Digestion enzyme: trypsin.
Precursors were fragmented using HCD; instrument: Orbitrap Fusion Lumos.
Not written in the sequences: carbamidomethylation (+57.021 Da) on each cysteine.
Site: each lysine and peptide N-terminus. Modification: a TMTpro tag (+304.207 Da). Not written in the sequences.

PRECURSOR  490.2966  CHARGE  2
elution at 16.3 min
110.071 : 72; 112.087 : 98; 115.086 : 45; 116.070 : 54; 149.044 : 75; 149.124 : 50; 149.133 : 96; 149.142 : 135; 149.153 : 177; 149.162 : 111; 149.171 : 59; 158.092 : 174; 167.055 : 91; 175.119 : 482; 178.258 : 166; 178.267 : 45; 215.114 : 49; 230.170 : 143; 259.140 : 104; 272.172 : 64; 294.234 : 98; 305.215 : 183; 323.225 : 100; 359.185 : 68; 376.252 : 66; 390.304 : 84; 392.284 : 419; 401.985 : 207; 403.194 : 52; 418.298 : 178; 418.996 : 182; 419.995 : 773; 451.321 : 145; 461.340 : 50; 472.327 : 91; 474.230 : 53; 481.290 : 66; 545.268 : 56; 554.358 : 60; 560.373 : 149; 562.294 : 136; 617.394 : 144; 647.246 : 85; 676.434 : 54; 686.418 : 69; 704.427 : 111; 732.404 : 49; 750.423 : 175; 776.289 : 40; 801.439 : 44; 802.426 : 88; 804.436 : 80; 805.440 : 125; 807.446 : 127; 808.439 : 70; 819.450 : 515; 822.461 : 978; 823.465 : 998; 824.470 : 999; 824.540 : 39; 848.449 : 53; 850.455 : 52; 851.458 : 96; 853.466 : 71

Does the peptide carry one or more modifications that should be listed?
Nope.

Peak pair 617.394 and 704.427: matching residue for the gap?
They sit 87.033 apart, and that matches serine (S) (residue mass 87.032).

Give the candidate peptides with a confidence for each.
{"LAAGSTR": "95%"}

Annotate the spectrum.
175.12 is y1, 562.29 is y6, 418.30 is b1, 560.37 is b3, 617.39 is b4, 704.43 is b5, 158.09 is y1-17, 259.14 is y2-17, 403.19 is y4-17, 474.23 is y5-17, 545.27 is y6-17, 686.42 is b5-18, 390.30 is a1, 461.34 is a2, 676.43 is a5, 481.29 is p-18^2, 112.09 is imm. R-17, 305.22 is whole tag